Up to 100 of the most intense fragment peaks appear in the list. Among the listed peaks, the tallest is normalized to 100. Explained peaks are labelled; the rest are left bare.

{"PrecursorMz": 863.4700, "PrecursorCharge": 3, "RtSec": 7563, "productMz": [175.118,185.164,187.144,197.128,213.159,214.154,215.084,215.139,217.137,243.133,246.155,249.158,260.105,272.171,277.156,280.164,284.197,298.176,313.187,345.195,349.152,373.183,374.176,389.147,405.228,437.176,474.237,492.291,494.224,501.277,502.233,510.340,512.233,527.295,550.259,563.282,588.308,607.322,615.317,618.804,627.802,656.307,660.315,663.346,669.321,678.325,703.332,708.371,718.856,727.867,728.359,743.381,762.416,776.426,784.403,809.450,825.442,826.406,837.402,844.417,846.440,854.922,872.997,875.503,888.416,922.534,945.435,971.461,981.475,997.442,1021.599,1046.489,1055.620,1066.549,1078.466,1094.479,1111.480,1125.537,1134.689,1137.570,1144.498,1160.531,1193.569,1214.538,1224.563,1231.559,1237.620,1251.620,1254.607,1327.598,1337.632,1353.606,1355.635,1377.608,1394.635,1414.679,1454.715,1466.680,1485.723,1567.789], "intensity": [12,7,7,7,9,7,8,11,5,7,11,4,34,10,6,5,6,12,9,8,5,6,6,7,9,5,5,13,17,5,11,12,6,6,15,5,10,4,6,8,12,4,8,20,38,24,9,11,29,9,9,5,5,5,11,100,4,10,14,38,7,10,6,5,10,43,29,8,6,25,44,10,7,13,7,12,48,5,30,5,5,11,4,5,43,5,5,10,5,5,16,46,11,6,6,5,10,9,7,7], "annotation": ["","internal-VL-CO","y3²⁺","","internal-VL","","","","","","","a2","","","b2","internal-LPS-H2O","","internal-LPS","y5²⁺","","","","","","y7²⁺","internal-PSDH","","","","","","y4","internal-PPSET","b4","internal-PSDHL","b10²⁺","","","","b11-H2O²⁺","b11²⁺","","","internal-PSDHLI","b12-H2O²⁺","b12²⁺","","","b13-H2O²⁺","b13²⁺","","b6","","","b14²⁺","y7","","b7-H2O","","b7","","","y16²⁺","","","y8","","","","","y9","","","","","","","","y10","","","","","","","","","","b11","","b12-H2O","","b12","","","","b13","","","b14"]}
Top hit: YLIHSETPPSETVLVLPSDHLIK
Confidence in the match: high, 99%
Modified residues: none
Molecular formula: C119H190N28O36
Share of listed intensity explained: 47%
Backbone bonds with an ion: 14 of 22
Source protein: mannose-1-phosphate guanylyltransferase (xanB, O66852)
Location: 97-119
Protein's organism: Aquifex aeolicus
Neutral mass: 2587.388 Da
Residues whose order the peaks leave open: Y1-L2, I3-H4, S5-E6, P8-S10, P17-S18, L21-K23
Likely also present: GAMIELNC(cam)ETDFVAR/2 at m/z 863.40, with y1 (175.118), y2 (246.155), b3 (260.105), y4 (492.291), b5 (502.233), y5 (607.322), b6 (615.317), y6 (708.371), y8 (997.442), y9 (1111.480), y10 (1224.563), y11 (1353.606)

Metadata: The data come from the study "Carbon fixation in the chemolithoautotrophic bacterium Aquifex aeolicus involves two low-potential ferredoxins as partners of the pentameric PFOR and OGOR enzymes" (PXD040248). Source organism: Aquifex aeolicus. Sample details: strain: VF5; material: cells; medium: SME mineral medium with thiosulfate under H2/CO2; time: late exponential phase; extract: total protein extract (5% SDS), S-Trap digestion. Proteolysis was carried out with trypsin. The instrument in this experiment was Q Exactive; ions were fragmented by HCD.